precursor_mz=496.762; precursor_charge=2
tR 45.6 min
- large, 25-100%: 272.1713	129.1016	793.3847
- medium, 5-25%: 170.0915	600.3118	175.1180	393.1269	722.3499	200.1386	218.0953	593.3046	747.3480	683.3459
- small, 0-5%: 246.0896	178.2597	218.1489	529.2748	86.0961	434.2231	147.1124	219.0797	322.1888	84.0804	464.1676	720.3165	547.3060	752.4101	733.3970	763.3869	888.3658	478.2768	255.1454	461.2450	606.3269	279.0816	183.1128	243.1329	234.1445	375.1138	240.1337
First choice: AKAEAAEFR
Reliability: 0.99
Modified residues: none; Elemental formula: C43H69N13O14; Bond coverage: 6 of 8
Ion assignments: y1 = 175.1180 | y2 = 322.1888 | y5 = 593.3046 | y6 = 722.3499 | y7 = 793.3847 | y8++ = 461.2450 | b2 = 200.1386 | b2-NH3 = 183.1128 | immonium K-NH3 = 84.0804

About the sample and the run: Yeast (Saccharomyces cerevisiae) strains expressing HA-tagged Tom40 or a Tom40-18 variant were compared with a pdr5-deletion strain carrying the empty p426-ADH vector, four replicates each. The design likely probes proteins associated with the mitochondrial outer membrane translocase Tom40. Proteins were proteolysed with trypsin. Note that fragmentation was by HCD.